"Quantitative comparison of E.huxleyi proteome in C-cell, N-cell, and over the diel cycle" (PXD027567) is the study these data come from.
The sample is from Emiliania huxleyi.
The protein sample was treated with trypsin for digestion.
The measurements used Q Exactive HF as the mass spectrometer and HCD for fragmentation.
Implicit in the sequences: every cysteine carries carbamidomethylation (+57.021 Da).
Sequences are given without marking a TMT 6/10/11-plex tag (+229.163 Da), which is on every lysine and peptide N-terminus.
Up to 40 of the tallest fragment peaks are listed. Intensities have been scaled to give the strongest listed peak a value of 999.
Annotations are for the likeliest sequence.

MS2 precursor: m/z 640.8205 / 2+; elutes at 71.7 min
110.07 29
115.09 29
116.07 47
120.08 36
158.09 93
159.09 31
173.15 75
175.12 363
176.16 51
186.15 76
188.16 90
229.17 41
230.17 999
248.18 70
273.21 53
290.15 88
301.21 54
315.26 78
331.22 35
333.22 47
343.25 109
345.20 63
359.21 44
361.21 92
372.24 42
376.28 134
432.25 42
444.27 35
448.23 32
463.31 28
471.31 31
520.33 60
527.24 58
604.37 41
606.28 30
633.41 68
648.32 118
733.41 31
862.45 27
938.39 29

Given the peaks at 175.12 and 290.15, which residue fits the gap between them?
Peak-to-peak difference 115.03; matches aspartate (D), residue mass 115.03.

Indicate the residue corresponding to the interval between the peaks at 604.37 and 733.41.
Delta = 129.04; match: glutamate (E) (residue mass 129.04).

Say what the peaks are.
175.12 y1 +R
290.15 y2 +D
938.39 y7
343.25 b1 +L
604.37 b3 +FN
733.41 b4 +E
862.45 b5 +E
158.09 y1-NH3
315.26 a1
120.08 imm(F)
230.17 intact tag

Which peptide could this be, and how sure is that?
LFNEEEDR
Reliability: 99%
Alternatives: -

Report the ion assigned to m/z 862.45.
m/z 862.45: b5, the first 5 residues (LFNEE), charge 1+.